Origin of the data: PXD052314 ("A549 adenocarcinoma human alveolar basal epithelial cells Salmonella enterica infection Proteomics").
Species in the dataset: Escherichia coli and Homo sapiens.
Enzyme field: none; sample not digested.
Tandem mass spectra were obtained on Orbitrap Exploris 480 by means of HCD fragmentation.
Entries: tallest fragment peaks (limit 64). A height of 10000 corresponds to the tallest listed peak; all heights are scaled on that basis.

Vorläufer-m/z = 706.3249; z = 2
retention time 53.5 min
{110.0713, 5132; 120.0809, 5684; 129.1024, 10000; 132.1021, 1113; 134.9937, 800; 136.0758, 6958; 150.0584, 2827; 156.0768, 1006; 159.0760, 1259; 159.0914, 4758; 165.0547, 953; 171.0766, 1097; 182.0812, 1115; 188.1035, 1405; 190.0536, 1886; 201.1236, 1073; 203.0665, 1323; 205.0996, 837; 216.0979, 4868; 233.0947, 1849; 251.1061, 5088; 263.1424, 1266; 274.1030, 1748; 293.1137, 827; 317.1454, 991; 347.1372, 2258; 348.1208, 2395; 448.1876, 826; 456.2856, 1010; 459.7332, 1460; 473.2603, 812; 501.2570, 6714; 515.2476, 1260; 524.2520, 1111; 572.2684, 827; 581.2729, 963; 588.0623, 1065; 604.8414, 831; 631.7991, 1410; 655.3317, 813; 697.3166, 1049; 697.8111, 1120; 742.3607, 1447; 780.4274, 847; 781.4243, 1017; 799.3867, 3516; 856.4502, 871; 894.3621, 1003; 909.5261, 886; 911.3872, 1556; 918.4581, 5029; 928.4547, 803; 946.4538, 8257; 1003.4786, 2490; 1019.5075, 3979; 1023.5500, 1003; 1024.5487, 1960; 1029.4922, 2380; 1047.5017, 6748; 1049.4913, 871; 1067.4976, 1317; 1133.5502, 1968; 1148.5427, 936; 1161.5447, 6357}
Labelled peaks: 150.0584 y1 | 251.1061 y2 | 911.3872 y9 | 1067.4976 y10 | 159.0760 b2 | 501.2570 b4 | 655.3317 b6 | 742.3607 b7 | 799.3867 b8 | 946.4538 b9 | 1047.5017 b10 | 524.2520 b10²⁺ | 1161.5447 b11 | 581.2729 b11²⁺ | 631.7991 b12²⁺ | 233.0947 y2-H2O | 347.1372 y3-H2O | 348.1208 y3-NH3 | 448.1876 y4-H2O | 894.3621 y9-NH3 | 1049.4913 y10-H2O | 1029.4922 b10-H2O | 515.2476 b10-H2O²⁺ | 572.2684 b11-H2O²⁺ | 473.2603 a4 | 918.4581 a9 | 1019.5075 a10 | 1133.5502 a11 | 697.3166 precursor-H2O²⁺ | 697.8111 precursor-NH3²⁺ | 188.1035 internal TN-CO | 216.0979 internal TN | 317.1454 internal TNT | 120.0809 imm(F) | 159.0914 imm(W)
Peptide call: TGWRPGSGFTNTM, probability 0.99
Molecular formula: C61H90N18O19S; Theoretical neutral mass: 1410.6350 Da; Cleavages seen: 10 of 12; Source protein: Pyruvate kinase PKM (PKM, P14618); Location: 513-525; Measured neutral mass: 1410.635 Da; Stretches of unproven order: T1-G2, P5-G6